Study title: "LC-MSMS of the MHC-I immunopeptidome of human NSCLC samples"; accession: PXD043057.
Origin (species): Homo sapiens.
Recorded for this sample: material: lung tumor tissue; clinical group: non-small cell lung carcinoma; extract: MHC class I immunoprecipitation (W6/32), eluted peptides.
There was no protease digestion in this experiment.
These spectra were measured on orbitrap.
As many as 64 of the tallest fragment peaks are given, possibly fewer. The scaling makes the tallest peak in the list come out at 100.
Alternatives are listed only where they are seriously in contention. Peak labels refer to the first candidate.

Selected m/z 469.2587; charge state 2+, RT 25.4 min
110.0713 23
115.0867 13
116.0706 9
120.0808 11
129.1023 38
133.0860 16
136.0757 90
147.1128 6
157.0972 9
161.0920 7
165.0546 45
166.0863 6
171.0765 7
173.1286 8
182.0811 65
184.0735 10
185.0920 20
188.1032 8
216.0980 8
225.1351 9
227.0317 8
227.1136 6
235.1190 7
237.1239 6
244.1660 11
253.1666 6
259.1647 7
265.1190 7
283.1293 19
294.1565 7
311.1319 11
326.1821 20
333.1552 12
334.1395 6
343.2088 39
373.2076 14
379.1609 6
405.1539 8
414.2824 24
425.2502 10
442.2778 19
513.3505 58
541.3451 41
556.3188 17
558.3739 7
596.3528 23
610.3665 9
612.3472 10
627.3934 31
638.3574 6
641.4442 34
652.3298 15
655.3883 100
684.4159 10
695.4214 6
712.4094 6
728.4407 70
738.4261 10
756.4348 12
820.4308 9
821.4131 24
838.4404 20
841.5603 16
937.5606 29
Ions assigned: 182.0811: y1+, 283.1293: y2+, 838.4404: y7+, 343.2088: b3+, 442.2778: b4+, 541.3451: b5+, 655.3883: b6+, 756.4348: b7+, 265.1190: y2-H2O+, 379.1609: y3-H2O+, 820.4308: y7-H2O+, 821.4131: y7-NH3+, 326.1821: b3-NH3+, 425.2502: b4-NH3+, 638.3574: b6-NH3+, 738.4261: b7-H2O+, 414.2824: a4+, 513.3505: a5+, 627.3934: a6+, 728.4407: a7+, 188.1032: int(NT-CO), 216.0980: int(NT), 136.0757: immonium Y
Match: VSRVVNTY 99%
Elemental formula: C41H68N12O13
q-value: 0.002
Source protein: MAP3K12-binding inhibitory protein 1 (MBIP, Q9NS73)
Organism: Homo sapiens
Stretches of unproven order: S2-R3